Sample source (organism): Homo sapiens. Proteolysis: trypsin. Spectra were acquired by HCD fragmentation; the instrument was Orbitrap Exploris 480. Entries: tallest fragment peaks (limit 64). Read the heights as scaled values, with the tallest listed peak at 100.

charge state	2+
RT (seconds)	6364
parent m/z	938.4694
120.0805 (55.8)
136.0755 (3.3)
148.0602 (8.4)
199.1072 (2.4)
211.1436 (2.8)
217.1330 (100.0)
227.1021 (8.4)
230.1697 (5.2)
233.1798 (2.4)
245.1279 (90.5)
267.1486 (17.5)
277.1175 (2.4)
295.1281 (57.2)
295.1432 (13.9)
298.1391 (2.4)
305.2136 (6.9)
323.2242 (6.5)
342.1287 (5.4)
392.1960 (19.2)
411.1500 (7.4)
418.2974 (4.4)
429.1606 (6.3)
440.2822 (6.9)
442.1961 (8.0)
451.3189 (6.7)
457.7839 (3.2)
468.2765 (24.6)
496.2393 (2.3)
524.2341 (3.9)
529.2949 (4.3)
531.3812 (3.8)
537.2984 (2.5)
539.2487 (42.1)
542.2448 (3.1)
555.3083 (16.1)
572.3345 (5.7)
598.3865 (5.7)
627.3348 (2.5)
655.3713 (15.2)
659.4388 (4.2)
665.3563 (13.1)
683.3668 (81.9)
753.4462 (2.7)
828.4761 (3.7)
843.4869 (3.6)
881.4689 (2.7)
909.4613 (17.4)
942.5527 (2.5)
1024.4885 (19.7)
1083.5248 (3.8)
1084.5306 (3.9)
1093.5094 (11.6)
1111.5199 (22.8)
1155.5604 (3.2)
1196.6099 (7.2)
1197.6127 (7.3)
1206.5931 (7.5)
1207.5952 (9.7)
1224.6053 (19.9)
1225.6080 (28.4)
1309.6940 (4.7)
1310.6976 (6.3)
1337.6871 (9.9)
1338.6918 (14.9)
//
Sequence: (tmtpro)-YSQPEDSLIPFFE
Estimated confidence: 0.99
Could also be: -
Chemical formula: C82[13C]7H127N15[15N]2O27
Theoretical neutral mass: 1874.9263 Da
Precursor mass error: -1.1 ppm
Backbone bonds with an ion: 11 of 12
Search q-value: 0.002
Species: Homo sapiens
Precursor neutral mass: 1874.924 Da
Labelled peaks:
148.0602: y1
295.1281: y2
442.1961: y3
539.2487: y4
468.2765: b1
555.3083: b2
683.3668: b3
909.4613: b5
1024.4885: b6
1111.5199: b7
1224.6053: b8
1337.6871: b9
277.1175: y2-H2O
537.2984: b2-H2O
665.3563: b3-H2O
1093.5094: b7-H2O
1206.5931: b8-H2O
440.2822: a1
655.3713: a3
881.4689: a5
1083.5248: a7
1196.6099: a8
1309.6940: a9
199.1072: internal-PE-CO
211.1436: internal-IP
217.1330: internal-PF-CO
227.1021: internal-PE
245.1279: internal-PF
267.1486: internal-FF-CO
295.1432: internal-FF
342.1287: internal-PED
392.1960: internal-PFF
429.1606: internal-PEDS
542.2448: internal-PEDSL
120.0805: imm. F
136.0755: imm. Y
305.2136: intact tag
1084.5306: a7 isotope
1197.6127: a8 isotope
1207.5952: b8-H2O isotope
1225.6080: b8 isotope
1310.6976: a9 isotope
1338.6918: b9 isotope